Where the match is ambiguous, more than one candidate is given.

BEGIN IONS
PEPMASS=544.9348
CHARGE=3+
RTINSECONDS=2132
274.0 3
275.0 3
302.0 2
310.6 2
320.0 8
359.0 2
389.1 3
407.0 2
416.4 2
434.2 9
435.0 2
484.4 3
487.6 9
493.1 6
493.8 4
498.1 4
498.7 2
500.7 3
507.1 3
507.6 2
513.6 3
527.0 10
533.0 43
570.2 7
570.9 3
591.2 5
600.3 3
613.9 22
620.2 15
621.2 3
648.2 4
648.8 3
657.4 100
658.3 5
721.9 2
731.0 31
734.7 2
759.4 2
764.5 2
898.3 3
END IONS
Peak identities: y4 434.2; y5 620.2; y5^2 310.6; y7 898.3; y8^2 513.6; y9^2 570.2; y10^2 613.9; y11^2 657.4; y12^2 731.0; y12^3 487.6; y13^2 759.4; b3 320.0; b4 407.0; b10^2 600.3; b3-H2O 302.0; b4-H2O 389.1; b9-H2O^2 498.1; y4 M+1 435.0; y5 M+1 621.2
Interpretation: DGFSSLKDYWSTVK [near certain]
Modifications: none
Calculated mass: 1631.7831 Da
Error: -0.3 ppm
Explained intensity: 68%
Bonds covered: 9 of 13
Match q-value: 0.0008
Source protein: Apolipoprotein C-III (APOC3, P02656)
Protein positions: 65-78
Observed mass: 1631.783 Da
Cleavage: one end was not made by the enzyme
Order not shown by the fragments: D8-Y9, S11-K14

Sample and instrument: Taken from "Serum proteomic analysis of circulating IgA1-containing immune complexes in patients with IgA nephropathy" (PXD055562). The sample analysed here came from Homo sapiens. The sample: material: blood serum; extract: IgA1 immune complex fraction. The protease here was trypsin. Analysis was carried out on LTQ Orbitrap Velos. MS2 resolution: low (0.5 m/z tolerance).